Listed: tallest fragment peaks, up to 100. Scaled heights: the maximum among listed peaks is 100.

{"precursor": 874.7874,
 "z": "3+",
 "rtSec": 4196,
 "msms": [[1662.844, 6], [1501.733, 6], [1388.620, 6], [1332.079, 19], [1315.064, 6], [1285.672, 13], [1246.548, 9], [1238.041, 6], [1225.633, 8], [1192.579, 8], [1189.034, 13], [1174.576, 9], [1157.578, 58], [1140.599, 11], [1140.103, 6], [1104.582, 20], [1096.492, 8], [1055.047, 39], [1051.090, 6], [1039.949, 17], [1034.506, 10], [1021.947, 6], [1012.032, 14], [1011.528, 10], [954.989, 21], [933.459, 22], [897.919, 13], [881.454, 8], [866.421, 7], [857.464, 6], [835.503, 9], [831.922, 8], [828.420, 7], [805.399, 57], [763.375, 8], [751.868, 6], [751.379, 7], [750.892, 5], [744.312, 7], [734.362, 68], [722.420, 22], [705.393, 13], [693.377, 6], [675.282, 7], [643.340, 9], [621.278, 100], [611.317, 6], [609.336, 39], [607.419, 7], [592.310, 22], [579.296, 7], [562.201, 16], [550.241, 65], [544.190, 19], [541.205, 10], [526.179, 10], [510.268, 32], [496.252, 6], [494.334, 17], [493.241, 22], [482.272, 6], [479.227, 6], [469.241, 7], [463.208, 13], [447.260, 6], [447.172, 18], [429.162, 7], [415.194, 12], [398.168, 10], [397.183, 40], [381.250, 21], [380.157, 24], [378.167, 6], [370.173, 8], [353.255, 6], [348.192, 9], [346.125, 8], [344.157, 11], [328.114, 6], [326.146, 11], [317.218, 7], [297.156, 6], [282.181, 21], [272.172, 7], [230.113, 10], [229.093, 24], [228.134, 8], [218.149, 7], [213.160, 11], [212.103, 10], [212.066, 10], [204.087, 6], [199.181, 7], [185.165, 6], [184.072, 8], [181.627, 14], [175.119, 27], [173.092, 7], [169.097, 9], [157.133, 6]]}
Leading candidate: ATGNAVSIFVYDVKPGAEEQTQVAK
Reliability: 0.99
Modified residues: none | Theoretical neutral mass: 2621.3337 Da | Intensity explained: 27% | Cleavages seen: 13 of 24 | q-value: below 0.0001 | Organism: Cricetulus griseus | Measured neutral mass: 2621.340 Da
Matched peaks: y11 = 1157.578; b5-H2O = 397.183; y19^2 = 1055.047; y17^2 = 954.989; y20^2 = 1104.582; y18^2 M+1 = 1012.032; y12 = 1285.672; b5 = 415.194; b4 = 344.157; y21^2 M+1 = 1140.599; b4-H2O = 326.146; b3 = 230.113; b3-H2O = 212.103; y18^2 = 1011.528; b5-NH3 = 398.168; y12^2 = 643.340; SIF internal = 348.192; y15^2 = 831.922; y23^2 = 1225.633; y16^2 = 881.454; y2 = 218.149; y3 = 317.218; b2 = 173.092; y11^2 = 579.296; y21^2 = 1140.103; VSIF internal = 447.260; VYD internal = 378.167; y15 = 1662.844; b6-H2O = 496.252

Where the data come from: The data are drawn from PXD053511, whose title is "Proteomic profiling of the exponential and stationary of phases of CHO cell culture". The sample was obtained from Cricetulus griseus. Recorded for this sample: strain: CHO-K1GS (non-antibody producing); material: cell pellet; medium: CD FortiCHO with 4 mM L-glutamine; treatment: cycloheximide before harvest; dose: 100 µg/ml for 5 min; time: 96 h (exponential phase). The protease used was trypsin. MS2 spectra: HCD, acquired on Orbitrap Eclipse.